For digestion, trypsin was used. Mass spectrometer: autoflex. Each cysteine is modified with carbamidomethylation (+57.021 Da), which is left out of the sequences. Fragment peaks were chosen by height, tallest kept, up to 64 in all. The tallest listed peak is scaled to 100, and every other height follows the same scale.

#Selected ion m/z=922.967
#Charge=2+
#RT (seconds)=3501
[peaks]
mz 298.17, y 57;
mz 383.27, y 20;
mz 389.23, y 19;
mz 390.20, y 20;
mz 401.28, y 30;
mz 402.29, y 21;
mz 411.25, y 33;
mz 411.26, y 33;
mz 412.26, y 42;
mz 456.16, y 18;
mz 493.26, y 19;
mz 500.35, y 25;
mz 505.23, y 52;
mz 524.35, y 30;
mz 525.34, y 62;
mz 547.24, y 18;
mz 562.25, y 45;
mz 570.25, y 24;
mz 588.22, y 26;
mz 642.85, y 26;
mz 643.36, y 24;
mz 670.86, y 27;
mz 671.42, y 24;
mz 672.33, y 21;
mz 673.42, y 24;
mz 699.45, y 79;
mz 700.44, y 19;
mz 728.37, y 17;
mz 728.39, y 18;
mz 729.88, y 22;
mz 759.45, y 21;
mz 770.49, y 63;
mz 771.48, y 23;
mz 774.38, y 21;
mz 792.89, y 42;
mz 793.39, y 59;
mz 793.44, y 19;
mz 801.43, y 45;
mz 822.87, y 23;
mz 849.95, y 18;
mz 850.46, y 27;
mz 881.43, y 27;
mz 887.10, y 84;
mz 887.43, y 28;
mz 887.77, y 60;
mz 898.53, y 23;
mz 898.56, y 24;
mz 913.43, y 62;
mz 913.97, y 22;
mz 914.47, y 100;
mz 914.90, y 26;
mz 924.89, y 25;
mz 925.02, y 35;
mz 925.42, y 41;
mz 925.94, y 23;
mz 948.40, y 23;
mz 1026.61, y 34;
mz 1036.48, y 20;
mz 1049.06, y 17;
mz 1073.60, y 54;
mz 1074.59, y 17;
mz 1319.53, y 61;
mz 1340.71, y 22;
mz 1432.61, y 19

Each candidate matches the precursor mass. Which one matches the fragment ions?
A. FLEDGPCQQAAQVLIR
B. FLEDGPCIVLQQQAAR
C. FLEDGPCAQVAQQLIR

Final answer: A, FLEDGPCQQAAQVLIR.

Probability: 99%
Peak labels: b3 = 390.20; y3 = 401.28; y4 = 500.35; b4 = 505.23; b5 = 562.25; y12(2+) = 670.86; y6 = 699.45; y13(2+) = 728.37; y7 = 770.49; y14(2+) = 792.89; y14(2+) M+1 = 793.39; y8 = 898.56; precursor-H2O(2+) = 913.97; precursor-NH3(2+) = 914.47; y9 = 1026.61; y12 = 1340.71